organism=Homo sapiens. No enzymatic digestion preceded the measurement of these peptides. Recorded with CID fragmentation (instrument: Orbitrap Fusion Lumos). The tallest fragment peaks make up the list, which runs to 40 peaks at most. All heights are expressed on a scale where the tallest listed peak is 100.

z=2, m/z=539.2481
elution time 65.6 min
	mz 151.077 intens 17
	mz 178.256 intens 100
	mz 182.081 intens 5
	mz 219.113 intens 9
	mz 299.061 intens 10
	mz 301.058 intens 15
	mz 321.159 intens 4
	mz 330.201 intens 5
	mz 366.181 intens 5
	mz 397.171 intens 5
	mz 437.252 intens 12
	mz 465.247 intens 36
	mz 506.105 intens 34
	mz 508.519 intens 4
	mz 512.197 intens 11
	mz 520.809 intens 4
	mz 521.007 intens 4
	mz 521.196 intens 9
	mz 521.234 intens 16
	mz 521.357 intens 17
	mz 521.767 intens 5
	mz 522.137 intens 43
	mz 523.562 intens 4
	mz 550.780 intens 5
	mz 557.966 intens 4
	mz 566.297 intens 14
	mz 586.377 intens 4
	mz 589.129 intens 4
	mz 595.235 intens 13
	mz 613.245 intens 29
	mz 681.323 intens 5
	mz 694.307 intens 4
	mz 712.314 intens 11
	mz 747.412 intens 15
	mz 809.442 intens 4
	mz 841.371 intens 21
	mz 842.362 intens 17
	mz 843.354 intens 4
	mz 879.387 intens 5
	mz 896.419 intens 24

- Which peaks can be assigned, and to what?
  y1 (182.081), b2 (219.113), b3 (366.181), y3 (397.171), a4 (437.252), b4 (465.247), y4 (512.197), b5 (566.297), y5-H2O (595.235), y5 (613.245), b6 (681.323), y6-H2O (694.307), y6 (712.314), y7-H2O (841.371), y7-NH3 (842.362), b8-NH3 (879.387), b8 (896.419)

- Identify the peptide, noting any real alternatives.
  {"FAFVTDNTY": 0.99}